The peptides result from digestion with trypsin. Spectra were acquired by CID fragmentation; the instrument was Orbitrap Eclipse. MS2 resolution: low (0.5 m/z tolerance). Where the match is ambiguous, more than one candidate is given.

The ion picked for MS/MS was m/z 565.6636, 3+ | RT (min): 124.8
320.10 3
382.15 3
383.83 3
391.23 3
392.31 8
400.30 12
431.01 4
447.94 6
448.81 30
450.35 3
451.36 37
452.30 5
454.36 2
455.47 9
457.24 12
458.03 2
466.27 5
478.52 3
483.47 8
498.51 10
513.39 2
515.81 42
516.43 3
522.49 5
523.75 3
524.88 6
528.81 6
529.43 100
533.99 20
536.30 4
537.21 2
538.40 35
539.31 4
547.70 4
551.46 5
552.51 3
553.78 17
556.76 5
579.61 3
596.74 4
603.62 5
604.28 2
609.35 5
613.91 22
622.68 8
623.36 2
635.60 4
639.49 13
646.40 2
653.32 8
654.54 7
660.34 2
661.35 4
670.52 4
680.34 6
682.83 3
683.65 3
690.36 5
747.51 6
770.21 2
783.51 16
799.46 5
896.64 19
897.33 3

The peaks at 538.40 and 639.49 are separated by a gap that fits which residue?
It works out to 101.09, which fits threonine (T) (residue mass 101.05).

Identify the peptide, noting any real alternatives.
[TMTpro]-AFFIIC[Carbamidomethyl]TSK[TMTpro]
Probability correct: 99%

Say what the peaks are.
y1: 451.36
y2: 538.40
b5++: 448.81
b8-H2O++: 613.91
b5: 896.64
b4: 783.51
y3: 639.49
y5++: 457.24
y4++: 400.30
b4++: 392.31
y4: 799.46
y1 isotope: 452.30
b3: 670.52
y2 isotope: 539.31
y6++: 513.39